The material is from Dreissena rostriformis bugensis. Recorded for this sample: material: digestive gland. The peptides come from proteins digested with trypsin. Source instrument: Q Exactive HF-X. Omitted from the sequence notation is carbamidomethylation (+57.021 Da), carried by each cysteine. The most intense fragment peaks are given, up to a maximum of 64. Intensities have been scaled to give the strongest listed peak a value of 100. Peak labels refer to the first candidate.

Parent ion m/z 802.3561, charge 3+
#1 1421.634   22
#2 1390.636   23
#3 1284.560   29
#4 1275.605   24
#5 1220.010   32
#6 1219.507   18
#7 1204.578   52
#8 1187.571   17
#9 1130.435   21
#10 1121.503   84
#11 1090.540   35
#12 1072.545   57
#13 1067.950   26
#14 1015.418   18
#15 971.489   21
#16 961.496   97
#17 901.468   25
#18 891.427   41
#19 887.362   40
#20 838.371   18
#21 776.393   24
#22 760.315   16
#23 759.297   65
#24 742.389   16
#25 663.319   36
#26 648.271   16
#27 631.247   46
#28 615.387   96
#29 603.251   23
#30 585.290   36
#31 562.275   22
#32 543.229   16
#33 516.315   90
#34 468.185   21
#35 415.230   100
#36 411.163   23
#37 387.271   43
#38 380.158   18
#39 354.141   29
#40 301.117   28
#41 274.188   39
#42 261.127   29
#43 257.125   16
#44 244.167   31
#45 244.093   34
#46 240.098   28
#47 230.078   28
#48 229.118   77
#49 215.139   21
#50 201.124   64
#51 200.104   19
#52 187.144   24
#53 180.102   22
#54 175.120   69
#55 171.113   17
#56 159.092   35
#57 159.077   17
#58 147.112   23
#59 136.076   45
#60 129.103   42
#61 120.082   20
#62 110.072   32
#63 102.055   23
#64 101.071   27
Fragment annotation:
mz,ion
961.496,y7
615.387,y5
516.315,y4
229.118,internal VE
175.120,y1
759.297,b7
201.124,internal VE-28
1072.545,y8-18
1204.578,y9
631.247,b6
136.076,Y immonium
387.271,y3
887.362,b8
274.188,y2
1090.540,y8
159.092,W immonium
244.093,internal QD
110.072,H immonium
354.141,b3
301.117,internal DAN
101.071,Q immonium
1275.605,y10
603.251,a6
411.163,b4
102.055,E immonium
1390.636,y11
1130.435,b10
468.185,b5
1015.418,b9
380.158,b7(2+)
1187.571,y9-17
257.125,internal QQ
Suggested sequence: SEHGGYQQQDANECWVEIVR
ID confidence: very strong, 99%
Calculated mass: 2404.0502 Da | Source protein: Ubiquitin carboxyl-terminal hydrolase 14 (DPMN_040249, A0A9D4CWC0) | Order not fixed by the main ion series: S1-H3, C14-W15